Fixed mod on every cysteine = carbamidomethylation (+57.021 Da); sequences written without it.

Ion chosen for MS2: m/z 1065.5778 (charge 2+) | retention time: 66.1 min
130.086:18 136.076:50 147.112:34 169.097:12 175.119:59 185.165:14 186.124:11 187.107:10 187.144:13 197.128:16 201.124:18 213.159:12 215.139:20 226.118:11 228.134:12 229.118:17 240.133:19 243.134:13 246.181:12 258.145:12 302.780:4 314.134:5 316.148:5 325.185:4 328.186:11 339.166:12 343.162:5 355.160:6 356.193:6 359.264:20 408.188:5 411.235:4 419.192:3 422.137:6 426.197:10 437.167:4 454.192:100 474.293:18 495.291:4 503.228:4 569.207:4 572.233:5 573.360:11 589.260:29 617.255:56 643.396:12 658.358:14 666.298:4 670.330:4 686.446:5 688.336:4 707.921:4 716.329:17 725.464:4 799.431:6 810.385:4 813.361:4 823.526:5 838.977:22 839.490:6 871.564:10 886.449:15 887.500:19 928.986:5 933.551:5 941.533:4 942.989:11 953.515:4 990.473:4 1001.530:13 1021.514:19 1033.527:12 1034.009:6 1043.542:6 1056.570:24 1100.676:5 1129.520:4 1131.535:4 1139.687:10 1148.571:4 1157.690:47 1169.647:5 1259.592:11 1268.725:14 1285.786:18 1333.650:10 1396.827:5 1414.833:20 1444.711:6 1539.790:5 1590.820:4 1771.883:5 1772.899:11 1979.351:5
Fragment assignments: 147.112 (y1 +K) | 246.181 (y2 +V) | 359.264 (y3 +L) | 474.293 (y4 +D) | 573.360 (y5 +V) | 686.446 (y6 +I) | 871.564 (y8 +GK) | 1100.676 (y10 +TQ) | 1157.690 (y11 +G) | 1285.786 (y12 +K) | 643.396 (y12++) | 1414.833 (y13 +E) | 707.921 (y13++) | 838.977 (y15++ +YV) | 953.515 (y17++ +ND) | 339.166 (b3 +(-17.03)-QIN) | 454.192 (b4 +D) | 617.255 (b5 +Y) | 716.329 (b6 +V) | 1131.535 (b10) | 1259.592 (b11 +Q) | 1444.711 (b13 +GK) | 1771.883 (b16 +IVD) | 886.449 (b16++) | 942.989 (b17++ +L) | 130.086 (y1-NH3) | 1139.687 (y11-H2O) | 1396.827 (y13-H2O) | 887.500 (y16-H2O++) | 437.167 (b4-NH3) | 1539.790 (b14-H2O) | 197.128 (a2) | 426.197 (a4) | 589.260 (a5) | 1056.570 (precursor-H2O++) | 185.165 (internal IV-CO) | 186.124 (internal KG) | 201.124 (internal VE-CO) | 213.159 (internal IV) | 228.134 (internal IN) | 229.118 (internal VE) | 240.133 (internal EK-H2O) | 258.145 (internal EK) | 328.186 (internal IVD) | 343.162 (internal IND) | 136.076 (Imm-Y) | 1772.899 (b16 M+1)
Plausible peptides:
1. (-17.03)-QINDYVEKGTQGKIVDLVK	99%
Modified residues: cyclisation to pyroglutamate on the N-terminus
Calculated monoisotopic mass: 2129.1368 Da
Backbone bonds with an ion: 16 of 18
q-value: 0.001
Species: Homo sapiens
Neutral mass: 2129.141 Da
Residues whose order the peaks leave open: Q1-I2, G12-K13

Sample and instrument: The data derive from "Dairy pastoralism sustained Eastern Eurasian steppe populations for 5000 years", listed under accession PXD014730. Source species: Homo sapiens. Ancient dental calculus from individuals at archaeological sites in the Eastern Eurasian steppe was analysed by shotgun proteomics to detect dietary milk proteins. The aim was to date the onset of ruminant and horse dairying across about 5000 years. Dental calculus demineralized, proteins extracted with a modified SP3 protocol, digested and analysed by LC-MS/MS on a Thermo Q Exactive. The sample: material: dental calculus; extract: demineralized, SP3 protein extraction. The enzyme used for digestion was trypsin. MS/MS acquired on Q Exactive.